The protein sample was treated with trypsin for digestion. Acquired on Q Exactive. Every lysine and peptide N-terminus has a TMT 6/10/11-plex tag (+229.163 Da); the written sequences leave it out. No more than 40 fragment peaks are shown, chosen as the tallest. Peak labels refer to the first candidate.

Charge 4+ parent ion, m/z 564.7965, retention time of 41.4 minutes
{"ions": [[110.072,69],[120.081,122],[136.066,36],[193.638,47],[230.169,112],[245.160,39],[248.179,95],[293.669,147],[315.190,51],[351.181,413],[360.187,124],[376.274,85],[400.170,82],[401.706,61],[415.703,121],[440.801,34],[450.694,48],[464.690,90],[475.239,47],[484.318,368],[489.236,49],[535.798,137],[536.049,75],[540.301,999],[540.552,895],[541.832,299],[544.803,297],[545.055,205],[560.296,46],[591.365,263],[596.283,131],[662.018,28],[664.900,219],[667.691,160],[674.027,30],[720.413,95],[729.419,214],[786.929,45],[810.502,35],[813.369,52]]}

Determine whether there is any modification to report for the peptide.
Yes, it is modified: phosphorylation on S3.

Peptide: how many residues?
Residue count: 12.

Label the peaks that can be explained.
y1 +K 376.274; y3(2+) +FK 440.801; y4(2+) +S 484.318; y5(2+) +D 541.832; y6(2+) +V 591.365; y7(2+) +F 664.900; y8(2+) +E 729.419; y9(2+) +D 786.929; b1(2+) +R 193.638; b4(2+) +MS[+79.9663]D 400.170; b5(2+) +E 464.690; y8-18(2+) 720.413; b3-98(2+) 293.669; b4-98(2+) 351.181; b5-98(2+) 415.703; b6-98(2+) 489.236; b8-98(2+) 596.283; precursor-98(4+) 540.301; precursor-18(4+) 560.296; imm F 120.081; cleaved tag 230.169; precursor-98(4+) 13C 540.552

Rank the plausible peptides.
  RMS[+79.9663]DEFVDSFKK: confident, 99%

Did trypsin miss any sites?
n = 2; after R1 and K11.

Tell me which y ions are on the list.
y1, y3, y4, y5, y6, y7, y8 and y9.

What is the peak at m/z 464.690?
The identity of the m/z 464.690 peak is b5(2+): the first 5 residues (RMSDE), charge 2+.